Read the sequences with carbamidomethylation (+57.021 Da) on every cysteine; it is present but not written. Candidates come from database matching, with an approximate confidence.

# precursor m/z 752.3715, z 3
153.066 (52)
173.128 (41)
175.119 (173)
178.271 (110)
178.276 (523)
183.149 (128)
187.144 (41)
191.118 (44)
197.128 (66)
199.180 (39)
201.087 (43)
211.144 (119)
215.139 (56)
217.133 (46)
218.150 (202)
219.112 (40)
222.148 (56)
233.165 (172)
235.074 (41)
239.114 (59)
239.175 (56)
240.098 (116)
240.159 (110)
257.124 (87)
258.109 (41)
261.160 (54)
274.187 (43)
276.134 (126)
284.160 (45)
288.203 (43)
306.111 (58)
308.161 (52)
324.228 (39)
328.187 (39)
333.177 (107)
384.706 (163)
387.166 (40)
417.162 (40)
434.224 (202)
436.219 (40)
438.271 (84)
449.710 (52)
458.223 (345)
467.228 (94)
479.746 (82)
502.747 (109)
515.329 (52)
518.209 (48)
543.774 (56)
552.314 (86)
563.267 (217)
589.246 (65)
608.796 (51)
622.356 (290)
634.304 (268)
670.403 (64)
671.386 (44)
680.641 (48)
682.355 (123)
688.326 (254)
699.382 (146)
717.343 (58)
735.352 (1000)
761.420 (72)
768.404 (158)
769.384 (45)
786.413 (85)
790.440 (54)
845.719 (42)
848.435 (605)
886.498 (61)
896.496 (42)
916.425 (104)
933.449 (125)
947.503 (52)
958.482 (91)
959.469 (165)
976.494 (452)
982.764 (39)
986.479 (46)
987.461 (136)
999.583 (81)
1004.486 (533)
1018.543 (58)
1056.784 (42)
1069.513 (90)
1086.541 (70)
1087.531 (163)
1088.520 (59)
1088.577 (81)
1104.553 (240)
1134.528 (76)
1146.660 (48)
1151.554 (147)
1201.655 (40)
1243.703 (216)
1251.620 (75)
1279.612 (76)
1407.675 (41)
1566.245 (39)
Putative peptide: PILNNFSM[+15.9949]AFQQITAETDAK
Posterior probability: 0.99
Modifications: oxidation on M8; Molecular formula: C99H155N25O33S; Monoisotopic mass: 2254.0940 Da; Share of listed intensity explained: 60%; Source protein: Cell division control protein 45 (CDC45, Q08032); Residues: 600-619; Species: Saccharomyces cerevisiae; Residues the ladder does not order: P1-I2, A19-K20
Interpreted peaks:
ion	m/z
a2	183.149
internal IT-28	187.144
internal AF-28	191.118
internal IT-18	197.128
internal AE	201.087
b2	211.144
internal IT	215.139
y2	218.150
internal AF	219.112
internal SM[+15.9949]	235.074
internal QQ	257.124
internal FQ	276.134
internal SM[+15.9949]A	306.111
b3	324.228
y3	333.177
internal AETD	417.162
y4	434.224
b4	438.271
y9-18^2+	479.746
y10-18^2+	543.774
b5	552.314
y5	563.267
y6	634.304
a6	671.386
b6-17	682.355
b6	699.382
y7-18	717.343
y7	735.352
b7-18	768.404
b7-17	769.384
b7	786.413
y8	848.435
b8-17	916.425
b8	933.449
y9-18	958.482
y9-17	959.469
y9	976.494
b9-18	986.479
b9-17	987.461
b9	1004.486
y10-18	1086.541
y10-17	1087.531
y10	1104.553
b10-17	1134.528
b10	1151.554
y11	1251.620
b11	1279.612
b12	1407.675

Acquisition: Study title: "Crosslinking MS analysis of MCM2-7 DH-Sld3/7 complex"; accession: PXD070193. Source organism: Saccharomyces cerevisiae. The sample: run type: fraction series; material: purified MCM2-7 double hexamer-Sld3/Sld7 protein complex; treatment: BS3 crosslinking; dose: 5 mM BS3; extract: tryptic peptides, size exclusion enriched crosslinked peptides; fraction: SEC fraction 5. The peptides come from proteins digested with trypsin. The experiment used Orbitrap Fusion Lumos as its mass spectrometer.